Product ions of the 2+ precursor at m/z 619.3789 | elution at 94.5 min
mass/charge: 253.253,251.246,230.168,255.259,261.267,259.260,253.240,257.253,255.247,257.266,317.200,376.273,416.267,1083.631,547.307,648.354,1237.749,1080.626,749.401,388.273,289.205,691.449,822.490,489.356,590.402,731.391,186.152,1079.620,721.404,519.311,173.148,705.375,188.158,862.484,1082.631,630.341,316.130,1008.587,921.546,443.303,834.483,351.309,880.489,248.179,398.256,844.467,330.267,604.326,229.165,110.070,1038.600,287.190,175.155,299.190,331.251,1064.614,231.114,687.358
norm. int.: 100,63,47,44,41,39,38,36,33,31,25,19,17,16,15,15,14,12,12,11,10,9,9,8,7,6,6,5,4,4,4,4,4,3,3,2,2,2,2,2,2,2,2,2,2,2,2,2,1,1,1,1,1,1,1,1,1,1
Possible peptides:
1. [TMT6plex]-SVMTTIK[TMT6plex], 0.99
Mods: a TMT 6/10/11-plex tag on the N-terminus and a TMT 6/10/11-plex tag on K7
Explained intensity: 32%
Protein match: Receptor expression-enhancing protein (MGAL_10B019678, A0A8B6C229)
Position in protein: 11-17
Precursor neutral mass: 1236.743 Da
Peak identities: 230.168: whole tag | 289.205: a1 | 317.200: b1 | 376.273: y1 | 388.273: a2 | 398.256: b2-H2O | 416.267: b2 | 489.356: y2 | 519.311: a3 | 547.307: b3 | 590.402: y3 | 630.341: b4-H2O | 648.354: b4 | 691.449: y4 | 721.404: a5 | 731.391: b5-H2O | 749.401: b5 | 822.490: y5 | 844.467: b6-H2O | 862.484: b6 | 1237.749: parent

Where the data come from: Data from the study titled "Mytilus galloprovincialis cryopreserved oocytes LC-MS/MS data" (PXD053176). Organism of origin: Mytilus galloprovincialis. Experimental condition: material: oocytes; multiplexed conditions: seawater control, DMSO 1.5 M, ethylene glycol 1.5 M, each cryoprotectant with flash freezing or monitored slow freezing; fraction: 7. Digestion enzyme: trypsin. Note that the instrument was LTQ Orbitrap Elite.